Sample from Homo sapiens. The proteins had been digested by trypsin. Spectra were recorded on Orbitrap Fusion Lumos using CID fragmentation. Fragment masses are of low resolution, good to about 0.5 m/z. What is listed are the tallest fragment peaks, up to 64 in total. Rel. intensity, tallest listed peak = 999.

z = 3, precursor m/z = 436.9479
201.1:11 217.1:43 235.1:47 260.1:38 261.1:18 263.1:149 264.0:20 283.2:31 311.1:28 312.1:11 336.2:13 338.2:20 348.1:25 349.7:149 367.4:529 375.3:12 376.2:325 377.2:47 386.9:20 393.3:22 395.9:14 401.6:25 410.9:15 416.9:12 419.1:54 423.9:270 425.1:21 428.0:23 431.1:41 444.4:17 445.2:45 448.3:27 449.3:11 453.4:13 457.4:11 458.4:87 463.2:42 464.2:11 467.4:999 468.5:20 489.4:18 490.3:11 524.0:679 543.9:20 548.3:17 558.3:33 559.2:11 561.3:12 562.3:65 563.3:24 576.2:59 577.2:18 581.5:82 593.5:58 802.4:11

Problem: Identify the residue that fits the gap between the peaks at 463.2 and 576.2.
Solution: Taking the difference yields 113.0, in agreement with leucine or isoleucine (L/I), residue mass 113.1.

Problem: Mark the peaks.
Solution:
- y1+ +K(tmt), 376.2
- y2++ +K(tmt), 367.4
- y3++ +L, 423.9
- y5++ +IS, 524.0
- y5+++, 349.7
- y6++ +D, 581.5
- b2+ +FD, 263.1
- b4+ +IS, 463.2
- b5+ +L, 576.2
- b4-H2O+, 445.2
- b5-H2O+, 558.3
- a2+, 235.1
- a3+, 348.1
- b6-H2O++ or y4-H2O++, 458.4
- b6++ or y4++, 467.4
- y1+ M+1, 377.2
- b4+ M+1, 464.2
- b5-H2O+ M+1, 559.2
- b5+ M+1, 577.2

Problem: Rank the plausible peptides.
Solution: FDISLK(tmt)K(tmt)
Reliability: confident

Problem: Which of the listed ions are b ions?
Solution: b2, b4 and b5.

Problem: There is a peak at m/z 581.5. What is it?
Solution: The peak at m/z 581.5 comes from y6++, that is, the last 6 residues (DISLKK), charge 2+.